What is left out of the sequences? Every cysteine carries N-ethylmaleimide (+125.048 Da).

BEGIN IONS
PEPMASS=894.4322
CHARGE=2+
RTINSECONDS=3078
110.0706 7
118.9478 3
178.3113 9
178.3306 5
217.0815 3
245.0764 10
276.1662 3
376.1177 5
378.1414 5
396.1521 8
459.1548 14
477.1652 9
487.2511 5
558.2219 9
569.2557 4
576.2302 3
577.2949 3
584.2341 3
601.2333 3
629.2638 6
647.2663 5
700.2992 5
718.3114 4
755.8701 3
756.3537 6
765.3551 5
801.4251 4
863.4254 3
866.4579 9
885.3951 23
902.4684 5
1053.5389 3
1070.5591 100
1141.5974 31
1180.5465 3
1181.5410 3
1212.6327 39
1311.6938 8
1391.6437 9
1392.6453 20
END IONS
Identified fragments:
801.4251 y8
902.4684 y9 +T
487.2511 y10++ +A
1070.5591 y11 +P
1141.5974 y12 +A
1212.6327 y13 +A
1311.6938 y14 +V
245.0764 b2 +DE
376.1177 b3 +M
477.1652 b4 +T
576.2302 b5 +V
647.2663 b6 +A
718.3114 b7 +A
1053.5389 y11-NH3
459.1548 b4-H2O
558.2219 b5-H2O
629.2638 b6-H2O
700.2992 b7-H2O
217.0815 a2
Call: DEMTVAAPATSASGPLNR
Assignment confidence: 99%
Mods: none | Calculated monoisotopic mass: 1786.8520 Da | Explained intensity: 67% | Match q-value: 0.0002 | Residues the ladder does not order: D1-E2, S11-R18

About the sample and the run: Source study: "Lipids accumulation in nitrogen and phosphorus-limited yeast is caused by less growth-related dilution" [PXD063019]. The study covers Yarrowia lipolytica and Rhodotorula toruloides. The sample: strain: IFO0880; material: cells; method: label-free data-dependent acquisition, Orbitrap Fusion Lumos. The sample was digested using trypsin. Frag. method: HCD.